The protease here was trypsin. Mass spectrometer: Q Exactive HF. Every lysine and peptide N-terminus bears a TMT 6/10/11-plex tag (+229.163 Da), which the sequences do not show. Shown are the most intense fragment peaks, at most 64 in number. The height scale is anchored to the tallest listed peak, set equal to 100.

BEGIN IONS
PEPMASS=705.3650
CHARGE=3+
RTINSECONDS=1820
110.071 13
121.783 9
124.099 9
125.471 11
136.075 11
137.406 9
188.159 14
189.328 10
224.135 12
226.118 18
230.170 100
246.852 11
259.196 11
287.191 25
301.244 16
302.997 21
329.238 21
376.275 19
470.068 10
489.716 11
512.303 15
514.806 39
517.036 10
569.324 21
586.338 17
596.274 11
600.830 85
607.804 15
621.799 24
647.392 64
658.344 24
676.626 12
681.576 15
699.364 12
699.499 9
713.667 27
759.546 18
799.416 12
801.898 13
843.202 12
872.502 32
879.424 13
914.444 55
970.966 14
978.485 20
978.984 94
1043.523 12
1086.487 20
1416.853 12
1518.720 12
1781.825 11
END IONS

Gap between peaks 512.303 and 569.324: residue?
It works out to 57.021, which fits glycine (G) (residue mass 57.021).

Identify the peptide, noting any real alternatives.
1. GPQGTEDGDRPQPSSK | 99%

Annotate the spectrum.
226.118: int PQ, 230.170: cleaved tag, 259.196: a1, 287.191: b1, 376.275: y1, 512.303: b3, 514.806: y7^2+, 569.324: b4, 600.830: y9^2+, 621.799: b10^2+, 647.392: y4, 658.344: y10^2+, 699.364: prec-H2O^3+, 799.416: b6, 801.898: y13^2+, 872.502: y6, 914.444: b7, 1086.487: b9

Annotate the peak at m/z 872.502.
mz=872.502; ion=y6; description=the last 6 residues (PQPSSK), charge 1+

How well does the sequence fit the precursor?
Calculated m/z 705.3675 implies an error of -3.5 ppm.

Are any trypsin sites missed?
Missed sites: 0.